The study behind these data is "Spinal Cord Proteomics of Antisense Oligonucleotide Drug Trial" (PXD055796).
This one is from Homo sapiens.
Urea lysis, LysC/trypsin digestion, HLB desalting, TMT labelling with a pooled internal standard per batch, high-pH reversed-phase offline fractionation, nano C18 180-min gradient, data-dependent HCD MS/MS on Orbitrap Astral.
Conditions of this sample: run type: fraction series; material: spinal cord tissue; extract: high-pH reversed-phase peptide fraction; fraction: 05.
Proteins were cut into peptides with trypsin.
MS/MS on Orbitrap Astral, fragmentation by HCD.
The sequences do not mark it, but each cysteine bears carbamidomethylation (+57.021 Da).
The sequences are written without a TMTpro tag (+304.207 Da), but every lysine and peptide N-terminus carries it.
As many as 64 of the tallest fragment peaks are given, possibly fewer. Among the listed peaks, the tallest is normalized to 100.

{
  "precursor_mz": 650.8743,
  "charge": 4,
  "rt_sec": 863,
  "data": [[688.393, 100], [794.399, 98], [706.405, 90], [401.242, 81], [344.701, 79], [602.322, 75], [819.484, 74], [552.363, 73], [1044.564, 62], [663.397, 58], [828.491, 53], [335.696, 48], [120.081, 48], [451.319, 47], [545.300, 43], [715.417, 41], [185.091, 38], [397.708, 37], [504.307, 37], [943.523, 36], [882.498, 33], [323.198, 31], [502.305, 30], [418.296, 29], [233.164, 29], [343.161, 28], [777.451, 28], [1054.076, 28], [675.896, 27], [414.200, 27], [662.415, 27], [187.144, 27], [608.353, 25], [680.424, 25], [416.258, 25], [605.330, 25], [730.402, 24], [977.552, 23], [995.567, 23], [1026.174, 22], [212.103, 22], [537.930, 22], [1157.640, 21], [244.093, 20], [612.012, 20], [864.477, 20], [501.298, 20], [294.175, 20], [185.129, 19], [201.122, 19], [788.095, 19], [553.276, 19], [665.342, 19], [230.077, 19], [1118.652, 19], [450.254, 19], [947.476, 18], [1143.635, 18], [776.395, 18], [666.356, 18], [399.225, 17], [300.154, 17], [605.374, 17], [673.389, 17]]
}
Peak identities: 120.081 imm(F), 300.154 int. IAD, 343.161 int. DNI, 414.200 int. IADN, 451.319 y(1), 504.307 b(2), 552.363 y(2), 662.415 y(3)-H2O, 663.397 y(3)-NH3, 675.896 y(9)-H2O++, 680.424 y(3), 688.393 b(4)-H2O, 706.405 b(4), 777.451 y(4)-H2O, 819.484 b(5), 864.477 y(5)-H2O, 882.498 y(5), 977.552 y(6)-H2O, 995.567 y(6), 1118.652 b(8)
Best hit: QATTIIADNIIFLSDQTK, 0.99
Elemental formula: C104[13C]14H196N24[15N]4O36 | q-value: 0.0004 | Measured neutral mass: 2599.468 Da